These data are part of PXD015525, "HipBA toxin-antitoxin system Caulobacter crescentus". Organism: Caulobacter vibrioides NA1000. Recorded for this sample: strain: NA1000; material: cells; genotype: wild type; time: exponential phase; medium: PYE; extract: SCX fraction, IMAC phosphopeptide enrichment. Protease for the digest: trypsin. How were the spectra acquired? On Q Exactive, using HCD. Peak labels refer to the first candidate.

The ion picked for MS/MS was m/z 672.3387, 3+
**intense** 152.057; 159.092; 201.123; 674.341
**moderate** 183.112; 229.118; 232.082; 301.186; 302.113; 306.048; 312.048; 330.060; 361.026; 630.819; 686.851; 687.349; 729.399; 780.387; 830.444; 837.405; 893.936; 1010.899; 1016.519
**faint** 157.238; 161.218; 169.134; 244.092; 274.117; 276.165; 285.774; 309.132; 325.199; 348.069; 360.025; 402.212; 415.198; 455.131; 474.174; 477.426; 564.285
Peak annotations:
* 301.186 = y(3)+
* 729.399 = y(7)+
* 830.444 = y(8)+
* 1016.519 = y(9)+
* 686.851 = y(12)++
* 837.405 = y(14)++
* 893.936 = y(15)++
* 229.118 = b(2)+
* 564.285 = y(10)-NH3++
* 201.123 = a(2)+
* 415.198 = LDW internal
* 159.092 = imm W
Top candidate: EVLDWLDQWTGNTRPGK
Certainty: good, 90%
Mods: none
Molecular formula: C90H135N25O28
Calculated mass: 2013.9908 Da
Mass error: +1.7 ppm
Share of listed intensity explained: 39%
Cleavages seen: 7 of 16
Source protein: Acylamino-acid-releasing enzyme (CCNA_02065, A0A0H3C9P9)
Location: 684-700
Measured neutral mass: 2013.994 Da